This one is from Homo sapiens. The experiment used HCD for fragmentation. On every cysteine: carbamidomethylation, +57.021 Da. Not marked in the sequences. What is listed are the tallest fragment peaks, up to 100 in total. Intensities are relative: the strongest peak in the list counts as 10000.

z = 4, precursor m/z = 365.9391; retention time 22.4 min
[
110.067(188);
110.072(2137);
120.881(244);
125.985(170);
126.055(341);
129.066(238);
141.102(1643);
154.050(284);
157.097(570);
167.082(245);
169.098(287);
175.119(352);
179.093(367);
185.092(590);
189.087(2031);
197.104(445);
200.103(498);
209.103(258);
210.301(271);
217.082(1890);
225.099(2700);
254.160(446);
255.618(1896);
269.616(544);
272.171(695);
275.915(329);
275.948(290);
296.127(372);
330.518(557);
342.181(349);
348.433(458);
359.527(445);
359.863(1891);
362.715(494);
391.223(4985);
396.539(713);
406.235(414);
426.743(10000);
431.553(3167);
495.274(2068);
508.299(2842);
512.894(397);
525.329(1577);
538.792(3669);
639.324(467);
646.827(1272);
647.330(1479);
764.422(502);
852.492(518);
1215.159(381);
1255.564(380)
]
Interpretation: APSESHAGAQPRPR
P(correct): 0.99
Mods: none; Molecular formula: C60H97N23O20; Share of listed intensity explained: 83%; Bond coverage: 9 of 13
Peak labels:
m/z 175.119: y1
m/z 272.171: y2
m/z 525.329: y4
m/z 362.715: y6^2
m/z 391.223: y7^2
m/z 852.492: y8
m/z 426.743: y8^2
m/z 495.274: y9^2
m/z 330.518: y9^3
m/z 538.792: y10^2
m/z 359.527: y10^3
m/z 646.827: y12^2
m/z 431.553: y12^3
m/z 169.098: b2
m/z 254.160: y2-H2O
m/z 508.299: y4-NH3
m/z 764.422: y7-NH3
m/z 296.127: b6-H2O^2
m/z 141.102: a2
m/z 129.066: internal AG
m/z 157.097: internal PS-CO
m/z 167.082: internal PS-H2O
m/z 185.092: internal PS
m/z 189.087: internal SE-CO
m/z 197.104: internal SH-CO
m/z 200.103: internal AQ
m/z 209.103: internal HA
m/z 217.082: internal SE
m/z 225.099: internal SH
m/z 110.072: immonium H
m/z 647.330: y12^2+i